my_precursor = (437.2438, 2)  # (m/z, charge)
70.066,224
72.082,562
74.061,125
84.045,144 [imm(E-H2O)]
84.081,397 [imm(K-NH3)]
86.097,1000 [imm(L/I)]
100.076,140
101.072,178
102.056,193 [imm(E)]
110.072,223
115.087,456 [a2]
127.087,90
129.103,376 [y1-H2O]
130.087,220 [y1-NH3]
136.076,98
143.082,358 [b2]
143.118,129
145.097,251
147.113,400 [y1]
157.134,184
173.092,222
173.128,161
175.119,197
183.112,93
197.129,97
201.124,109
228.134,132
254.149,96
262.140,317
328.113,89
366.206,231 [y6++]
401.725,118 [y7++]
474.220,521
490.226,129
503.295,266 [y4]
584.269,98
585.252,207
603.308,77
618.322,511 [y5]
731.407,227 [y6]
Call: AALDAERK
Probability correct: 99%
Chemical formula: C36H64N12O13 | Calculated monoisotopic mass: 872.4716 Da | Mass error: +1.7 ppm | Intensity explained: 51% | Backbone bonds with an ion: 5 of 7 | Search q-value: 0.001 | Organism: Caenorhabditis elegans | Measured neutral mass: 872.473 Da

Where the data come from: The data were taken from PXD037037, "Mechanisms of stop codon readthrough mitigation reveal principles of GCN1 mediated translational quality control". The study covers Caenorhabditis elegans and Homo sapiens. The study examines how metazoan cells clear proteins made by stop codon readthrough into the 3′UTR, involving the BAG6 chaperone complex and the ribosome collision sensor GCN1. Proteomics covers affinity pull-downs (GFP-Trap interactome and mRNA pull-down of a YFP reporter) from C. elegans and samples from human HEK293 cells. The digesting enzyme was trypsin. Instrument and fragmentation method: Q Exactive HF, HCD.